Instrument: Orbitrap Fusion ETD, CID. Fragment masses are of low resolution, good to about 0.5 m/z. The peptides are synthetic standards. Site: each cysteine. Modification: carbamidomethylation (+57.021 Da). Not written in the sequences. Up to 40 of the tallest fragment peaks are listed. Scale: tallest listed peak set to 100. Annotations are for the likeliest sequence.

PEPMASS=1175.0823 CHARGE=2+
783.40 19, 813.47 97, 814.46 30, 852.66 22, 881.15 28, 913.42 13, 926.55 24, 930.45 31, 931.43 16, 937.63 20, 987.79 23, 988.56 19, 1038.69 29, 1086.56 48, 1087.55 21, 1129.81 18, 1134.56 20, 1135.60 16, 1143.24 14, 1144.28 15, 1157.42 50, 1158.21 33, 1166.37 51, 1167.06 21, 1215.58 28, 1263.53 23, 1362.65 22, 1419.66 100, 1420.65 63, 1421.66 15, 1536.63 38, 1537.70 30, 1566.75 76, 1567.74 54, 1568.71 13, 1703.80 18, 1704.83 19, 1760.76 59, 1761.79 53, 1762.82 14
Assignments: 813.47 (y7); 926.55 (y8 +L); 1086.56 (y9 +C); 1215.58 (y10 +E); 1362.65 (y11 +F); 1419.66 (y12 +G); 1566.75 (y13 +F); 1703.80 (y14 +H); 852.66 (y14^2+); 1760.76 (y15 +G); 881.15 (y15^2+); 937.63 (y16^2+ +I); 1038.69 (y18^2+ +TT); 783.40 (b7); 930.45 (b8 +F); 1134.56 (b10 +GF); 1263.53 (b11 +E); 1536.63 (b13 +CL); 913.42 (b8-NH3); 1166.37 (precursor-H2O^2+); 1167.06 (precursor-NH3^2+); 814.46 (y7 iso1); 931.43 (b8 iso1); 1087.55 (y9 iso1); 1135.60 (b10 iso1); 1420.65 (y12 iso1); 1537.70 (b13 iso1); 1567.74 (y13 iso1); 1704.83 (y14 iso1); 1761.79 (y15 iso1)
Possible peptides:
1) CLTTIGHFGFECLPNQLVSR, near certain
Modifications: only the fixed ones | Precursor error: +4.0 ppm | Bonds covered: 11 of 19